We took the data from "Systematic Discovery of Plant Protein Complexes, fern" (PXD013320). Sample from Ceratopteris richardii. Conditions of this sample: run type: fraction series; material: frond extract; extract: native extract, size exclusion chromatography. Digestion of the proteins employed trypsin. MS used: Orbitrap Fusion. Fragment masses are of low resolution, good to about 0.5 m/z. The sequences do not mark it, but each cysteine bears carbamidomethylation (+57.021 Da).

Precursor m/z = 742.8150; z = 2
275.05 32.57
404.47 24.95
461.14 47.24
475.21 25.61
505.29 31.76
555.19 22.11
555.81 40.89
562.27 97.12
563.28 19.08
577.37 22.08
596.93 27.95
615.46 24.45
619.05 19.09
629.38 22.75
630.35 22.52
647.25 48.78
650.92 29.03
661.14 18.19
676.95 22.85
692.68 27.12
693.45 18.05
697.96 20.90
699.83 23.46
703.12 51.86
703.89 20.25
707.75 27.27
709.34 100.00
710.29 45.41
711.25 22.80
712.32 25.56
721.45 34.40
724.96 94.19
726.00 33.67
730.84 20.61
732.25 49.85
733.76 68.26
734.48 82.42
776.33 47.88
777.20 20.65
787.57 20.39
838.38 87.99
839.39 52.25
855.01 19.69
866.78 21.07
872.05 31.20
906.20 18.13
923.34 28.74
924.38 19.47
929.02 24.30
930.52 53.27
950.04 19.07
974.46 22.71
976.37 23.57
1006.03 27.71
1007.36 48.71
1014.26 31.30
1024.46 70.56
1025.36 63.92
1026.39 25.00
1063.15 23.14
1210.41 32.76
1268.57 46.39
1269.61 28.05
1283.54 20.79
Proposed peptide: TDDEWEFSAEAGK
Assignment confidence: 99%
Elemental formula: C64H89N15O26
Calculated monoisotopic mass: 1483.6103 Da
Taxon: Ceratopteris richardii
Measured neutral mass: 1483.615 Da
Order not shown by the fragments: T1-D2, A9-E10, A11-K13
Peak identities: 709.34 is y7; 562.27 is y6; 838.38 is y8; 1024.46 is y9; 733.76 is prec-H2O++; 839.39 is y8 isotope; 647.25 is b5; 776.33 is b6; 461.14 is b4; 1268.57 is y11; 710.29 is y7 isotope; 1210.41 is b10; 275.05 is y3; 923.34 is b7; 1269.61 is y11 isotope; 475.21 is y5; 577.37 is y10++; 777.20 is b6 isotope; 924.38 is b7 isotope; 563.28 is y6 isotope